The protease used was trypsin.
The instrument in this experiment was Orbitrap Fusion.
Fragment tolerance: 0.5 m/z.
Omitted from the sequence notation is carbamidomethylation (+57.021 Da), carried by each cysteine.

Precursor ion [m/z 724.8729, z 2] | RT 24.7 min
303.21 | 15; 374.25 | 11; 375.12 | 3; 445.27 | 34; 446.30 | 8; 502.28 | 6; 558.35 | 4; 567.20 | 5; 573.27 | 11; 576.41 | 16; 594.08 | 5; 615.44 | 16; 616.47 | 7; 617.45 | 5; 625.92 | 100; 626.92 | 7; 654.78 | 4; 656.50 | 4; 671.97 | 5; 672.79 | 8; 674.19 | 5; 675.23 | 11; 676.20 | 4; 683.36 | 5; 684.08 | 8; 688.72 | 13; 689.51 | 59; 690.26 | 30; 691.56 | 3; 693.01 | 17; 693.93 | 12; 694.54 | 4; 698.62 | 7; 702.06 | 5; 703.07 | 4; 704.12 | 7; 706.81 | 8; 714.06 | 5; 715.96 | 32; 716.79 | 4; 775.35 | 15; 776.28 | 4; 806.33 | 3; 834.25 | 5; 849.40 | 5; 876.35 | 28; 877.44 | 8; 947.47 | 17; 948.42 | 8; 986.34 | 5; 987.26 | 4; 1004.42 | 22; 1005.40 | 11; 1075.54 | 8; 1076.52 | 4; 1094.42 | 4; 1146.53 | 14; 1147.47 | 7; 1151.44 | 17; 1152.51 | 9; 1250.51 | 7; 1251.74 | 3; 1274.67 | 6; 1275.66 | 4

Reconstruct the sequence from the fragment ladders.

For precursor m/z 724.8729 and charge 2+: neutral mass 1447.731 Da.

y series (read from the C-terminus; start 19.018, water plus a proton):
y? 303.21: +284.19 = a gap consistent with F + H, or H + M(+15.99), or K/Q + R
y? 374.25: +71.04 = A
y? 445.27: +71.02 = A
y? 558.35: +113.08 = L/I
y? 615.44: +57.09 = G
y? 775.35: +159.91 = C(+57.02)
y? 876.35: +101.00 = T
y? 947.47: +71.12 = A
y? 1094.42: +146.95 = perhaps F, or M(+15.99)
y? 1151.44: +57.02 = G
y? 1250.51: +99.07 = V
Going from the last y ion to the whole peptide (MH+): 198.23 = a gap consistent with P + T, or V + V

The b series goes from the N-terminus, and its starting value is a proton (1.007):
b? 502.28: +501.27 = an unassigned stretch
b? 573.27: +70.99 = A
b? 674.19: +100.92 = T
b? 834.25: +160.06 = C(+57.02)
b? 1004.42: +170.17 = a gap consistent with A + V, or G + L/I
b? 1075.54: +71.12 = A
b? 1146.53: +70.99 = A
b? 1274.67: +128.14 = a gap consistent with K/Q, or A + G
Last b ion to whole peptide (MH+, less water): 156.06 = R

From these steps alone: <gap 198.23>VG<gap 146.95>ATCGLAA<gap 128.14>R. I and L are not distinguished.

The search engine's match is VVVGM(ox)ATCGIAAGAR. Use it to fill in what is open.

VV weighs 198.137, for the gap of 198.23.
M(ox) weighs 147.035, for the gap of 146.95.
GA weighs 128.059, for the gap of 128.14.
Whole peptide: calculated 1447.728 Da, measured 1447.731.

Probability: 0.99
Ions assigned: y3 303.21, y4 374.25, y4 iso1 375.12, y5 445.27, y5 iso1 446.30, b5 502.28, y6 558.35, b6 573.27, y12^2 576.41, y7 615.44, y7 iso1 616.47, y13^2 625.92, b7 674.19, y14^2 675.23, prec-H2O^2 715.96, y8 775.35, y8 iso1 776.28, a8 806.33, b8 834.25, y9 876.35, y9 iso1 877.44, y10 947.47, y10 iso1 948.42, b10 1004.42, b10 iso1 1005.40, b11 1075.54, y11 1094.42, b12 1146.53, b12 iso1 1147.47, y12 1151.44, y12 iso1 1152.51, y13 1250.51, b14 1274.67, b14 iso1 1275.66